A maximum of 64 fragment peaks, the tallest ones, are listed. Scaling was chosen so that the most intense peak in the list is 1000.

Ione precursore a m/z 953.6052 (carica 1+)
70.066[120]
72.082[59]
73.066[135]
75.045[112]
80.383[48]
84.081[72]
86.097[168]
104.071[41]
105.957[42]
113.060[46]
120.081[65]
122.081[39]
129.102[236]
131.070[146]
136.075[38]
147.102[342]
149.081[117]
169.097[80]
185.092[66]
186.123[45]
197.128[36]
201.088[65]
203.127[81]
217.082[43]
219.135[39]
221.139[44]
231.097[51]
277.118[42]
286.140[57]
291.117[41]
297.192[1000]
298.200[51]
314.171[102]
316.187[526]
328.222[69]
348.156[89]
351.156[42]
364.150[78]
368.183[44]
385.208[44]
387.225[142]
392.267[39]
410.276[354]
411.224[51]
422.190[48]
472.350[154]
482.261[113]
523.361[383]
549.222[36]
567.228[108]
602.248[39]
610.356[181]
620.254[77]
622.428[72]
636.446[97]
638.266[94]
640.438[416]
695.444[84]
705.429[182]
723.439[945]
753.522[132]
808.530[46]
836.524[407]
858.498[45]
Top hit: AELPAKILV - 0.99
Modifications: none
Intensity explained: 57%
Source protein: Outer kinetochore KNL1 complex subunit ZWINT (ZWINT, O95229)
Location: 32-40
Observed mass: 952.598 Da
Assignments: [(70.066, "immonium P"), (72.082, "immonium V"), (84.081, "immonium K-17"), (86.097, "immonium L/I"), (201.088, "b2"), (297.192, "PAK internal"), (314.171, "b3"), (410.276, "LPAK internal"), (411.224, "b4"), (472.350, "y4"), (482.261, "b5"), (523.361, "PAKIL internal"), (610.356, "b6"), (640.438, "y6"), (695.444, "a7"), (705.429, "b7-18"), (723.439, "b7"), (753.522, "y7"), (808.530, "a8"), (836.524, "b8")]

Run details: The sample under study is from Homo sapiens. Conditions of this sample: strain: HMy2.C1R transfected with HLA-B*40:02; material: B lymphoblastoid cells; extract: HLA class I-bound peptides (W6/32 immunoaffinity, acid elution). No protease step here; the peptides were measured undigested. Fragmentation by HCD; spectra measured on Q Exactive.